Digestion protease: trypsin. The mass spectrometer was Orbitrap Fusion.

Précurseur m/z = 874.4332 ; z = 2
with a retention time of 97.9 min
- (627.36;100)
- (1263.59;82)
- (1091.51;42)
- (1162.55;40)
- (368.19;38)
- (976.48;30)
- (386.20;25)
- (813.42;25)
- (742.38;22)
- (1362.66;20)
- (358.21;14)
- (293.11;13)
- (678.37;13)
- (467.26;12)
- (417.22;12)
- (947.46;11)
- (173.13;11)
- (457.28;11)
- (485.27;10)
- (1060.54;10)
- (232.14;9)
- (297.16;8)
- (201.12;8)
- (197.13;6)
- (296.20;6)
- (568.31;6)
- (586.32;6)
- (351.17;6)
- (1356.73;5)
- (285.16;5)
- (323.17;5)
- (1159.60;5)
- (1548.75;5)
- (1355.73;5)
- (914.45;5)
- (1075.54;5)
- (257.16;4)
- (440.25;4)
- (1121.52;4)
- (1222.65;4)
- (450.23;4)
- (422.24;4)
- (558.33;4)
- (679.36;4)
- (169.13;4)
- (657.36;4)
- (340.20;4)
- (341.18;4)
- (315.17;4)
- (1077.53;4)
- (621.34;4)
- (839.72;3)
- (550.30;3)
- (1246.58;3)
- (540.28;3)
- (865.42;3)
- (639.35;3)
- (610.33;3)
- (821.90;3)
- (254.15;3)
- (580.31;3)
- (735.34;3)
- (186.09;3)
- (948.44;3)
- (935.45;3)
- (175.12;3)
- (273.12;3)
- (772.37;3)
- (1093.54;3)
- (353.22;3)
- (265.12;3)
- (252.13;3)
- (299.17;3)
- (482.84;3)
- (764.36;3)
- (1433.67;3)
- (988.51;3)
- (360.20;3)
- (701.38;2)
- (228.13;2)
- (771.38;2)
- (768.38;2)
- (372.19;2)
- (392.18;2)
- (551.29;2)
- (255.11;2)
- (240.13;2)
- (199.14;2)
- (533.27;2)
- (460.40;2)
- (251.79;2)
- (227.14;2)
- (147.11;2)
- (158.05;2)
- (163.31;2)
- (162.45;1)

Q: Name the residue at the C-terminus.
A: The residue is arginine (R).

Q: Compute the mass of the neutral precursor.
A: 1746.852 Da, found by subtracting 1.00728 from the m/z and multiplying the difference by 2.

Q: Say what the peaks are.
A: 175.12 -> y1 +R, 232.14 -> y2 +G, 360.20 -> y3 +Q, 417.22 -> y4 +G, 627.36 -> y6 +PL, 742.38 -> y7 +D, 813.42 -> y8 +A, 976.48 -> y9 +Y, 1091.51 -> y10 +D, 1162.55 -> y11 +A, 1263.59 -> y12 +T, 1362.66 -> y13 +V, 201.12 -> b2 +SL, 315.17 -> b4 +GG, 386.20 -> b5 +A, 485.27 -> b6 +V, 586.32 -> b7 +T, 657.36 -> b8 +A, 935.45 -> b10 +DY, 610.33 -> y6-17, 1246.58 -> y12-17, 240.13 -> b3-18, 297.16 -> b4-18, 368.19 -> b5-18, 467.26 -> b6-18, 568.31 -> b7-18, 639.35 -> b8-18, 173.13 -> a2, 358.21 -> a5, 457.28 -> a6, 558.33 -> a7, 186.09 -> GQ internal, 228.13 -> LGG internal, 285.16 -> GGAV internal, 299.17 -> LGQ internal

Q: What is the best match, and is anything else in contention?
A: SLGGAVTADYADPLGQGR, 99%